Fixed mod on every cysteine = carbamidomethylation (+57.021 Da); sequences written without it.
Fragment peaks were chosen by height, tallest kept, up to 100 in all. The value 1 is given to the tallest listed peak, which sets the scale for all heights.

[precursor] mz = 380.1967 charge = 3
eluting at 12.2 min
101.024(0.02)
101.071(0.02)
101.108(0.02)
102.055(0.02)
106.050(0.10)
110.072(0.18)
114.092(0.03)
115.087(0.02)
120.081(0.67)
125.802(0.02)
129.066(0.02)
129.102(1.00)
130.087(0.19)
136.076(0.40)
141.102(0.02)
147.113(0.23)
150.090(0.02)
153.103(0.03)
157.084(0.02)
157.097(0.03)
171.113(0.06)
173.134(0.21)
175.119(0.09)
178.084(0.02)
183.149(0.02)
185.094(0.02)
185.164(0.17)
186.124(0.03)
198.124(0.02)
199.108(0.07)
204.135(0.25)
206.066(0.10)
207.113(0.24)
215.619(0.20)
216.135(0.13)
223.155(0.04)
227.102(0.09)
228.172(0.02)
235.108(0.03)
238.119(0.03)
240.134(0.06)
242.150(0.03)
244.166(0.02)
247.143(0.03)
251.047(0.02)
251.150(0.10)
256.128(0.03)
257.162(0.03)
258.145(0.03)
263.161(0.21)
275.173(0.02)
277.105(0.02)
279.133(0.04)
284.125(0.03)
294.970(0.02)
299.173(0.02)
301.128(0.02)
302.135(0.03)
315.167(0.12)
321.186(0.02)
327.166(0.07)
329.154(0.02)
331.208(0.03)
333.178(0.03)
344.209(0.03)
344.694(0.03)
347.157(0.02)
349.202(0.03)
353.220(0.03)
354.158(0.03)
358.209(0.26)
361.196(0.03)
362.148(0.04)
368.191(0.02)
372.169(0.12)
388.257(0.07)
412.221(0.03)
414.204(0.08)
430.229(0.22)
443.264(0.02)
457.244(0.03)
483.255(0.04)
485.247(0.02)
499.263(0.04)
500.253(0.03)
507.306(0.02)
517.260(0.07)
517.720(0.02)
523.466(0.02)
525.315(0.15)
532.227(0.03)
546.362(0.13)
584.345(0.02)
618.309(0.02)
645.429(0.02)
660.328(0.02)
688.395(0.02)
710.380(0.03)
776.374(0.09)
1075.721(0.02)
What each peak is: 147.113 is y1 +K | 204.135 is y2 +G | 333.178 is y3 +E | 430.229 is y4 +P | 215.619 is y4^2 | 517.260 is y5 +S | 618.309 is y6 +T | 776.374 is y8 +SA | 235.108 is b2 +FS | 129.102 is y1-H2O | 130.087 is y1-NH3 | 186.124 is y2-H2O | 315.167 is y3-H2O | 412.221 is y4-H2O | 207.113 is a2 | 284.125 is PEG internal | 347.157 is SATS internal | 101.108 is K immonium | 102.055 is E immonium | 120.081 is F immonium
Candidate peptides:
1. FSKSATSPEGK (confident)
Modifications: none
Precursor error: +1.5 ppm
Intensity explained: 45%
Species: Homo sapiens
Neutral mass: 1137.568 Da
Order not shown by the fragments: F1-S2, S4-A5

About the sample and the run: The sample derives from Homo sapiens. Conditions of this sample: material: cells; extract: streptavidin-enriched probe-labelled cysteine peptides; method: light/heavy isotopic azido-biotin labelling, quantification. Digestion of the proteins employed trypsin. Ion dissociation was performed by HCD.